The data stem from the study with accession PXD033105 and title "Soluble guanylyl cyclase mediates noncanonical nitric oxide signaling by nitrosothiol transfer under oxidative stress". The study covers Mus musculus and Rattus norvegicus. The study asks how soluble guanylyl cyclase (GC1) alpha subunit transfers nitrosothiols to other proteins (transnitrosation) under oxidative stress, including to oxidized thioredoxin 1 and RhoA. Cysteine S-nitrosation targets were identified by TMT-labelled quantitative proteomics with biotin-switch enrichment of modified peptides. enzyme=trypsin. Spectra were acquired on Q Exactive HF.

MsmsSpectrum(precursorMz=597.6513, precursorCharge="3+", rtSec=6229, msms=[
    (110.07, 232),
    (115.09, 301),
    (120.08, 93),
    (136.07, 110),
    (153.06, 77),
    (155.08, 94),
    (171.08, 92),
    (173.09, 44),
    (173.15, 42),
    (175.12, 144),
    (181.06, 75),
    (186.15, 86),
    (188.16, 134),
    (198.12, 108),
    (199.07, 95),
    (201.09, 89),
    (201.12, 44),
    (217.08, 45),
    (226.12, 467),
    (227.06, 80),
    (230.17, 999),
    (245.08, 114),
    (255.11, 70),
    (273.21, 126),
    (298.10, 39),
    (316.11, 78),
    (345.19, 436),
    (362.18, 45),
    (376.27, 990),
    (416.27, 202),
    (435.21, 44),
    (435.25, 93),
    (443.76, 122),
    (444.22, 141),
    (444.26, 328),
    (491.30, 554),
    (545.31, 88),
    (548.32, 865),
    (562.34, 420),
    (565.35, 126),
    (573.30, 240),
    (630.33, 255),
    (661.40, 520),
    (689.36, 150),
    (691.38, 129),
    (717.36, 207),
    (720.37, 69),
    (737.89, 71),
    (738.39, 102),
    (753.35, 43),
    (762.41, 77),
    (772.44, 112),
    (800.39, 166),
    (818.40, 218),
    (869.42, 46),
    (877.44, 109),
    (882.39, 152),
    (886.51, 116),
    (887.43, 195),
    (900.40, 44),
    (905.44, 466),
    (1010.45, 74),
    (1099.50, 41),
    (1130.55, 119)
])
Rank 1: [+229.1629]-DVEGSTSPQIGDK[+229.1629] (prob. 99%)
Modifications: a TMT 6/10/11-plex tag on the N-terminus and a TMT 6/10/11-plex tag on K13
Elemental formula: C70[13C]8H129N17[15N]2O28
Calculated monoisotopic mass: 1789.9464 Da
Precursor error: -8.0 ppm
Bonds covered: 11 of 12
Stretches of unproven order: P8-Q9
Explained peaks:
- y1, 376.27
- y2, 491.30
- y3, 548.32
- y4, 661.40
- y6, 886.51
- y6(2+), 443.76
- b1, 345.19
- b2, 444.26
- b3, 573.30
- b4, 630.33
- b5, 717.36
- b6, 818.40
- b7, 905.44
- b9, 1130.55
- y5-NH3, 772.44
- y6-NH3(2+), 435.25
- b6-H2O, 800.39
- b7-H2O, 887.43
- a2, 416.27
- a3, 545.31
- a5, 689.36
- a7, 877.44
- internal PQ-CO, 198.12
- internal PQ, 226.12
- intact tag, 230.17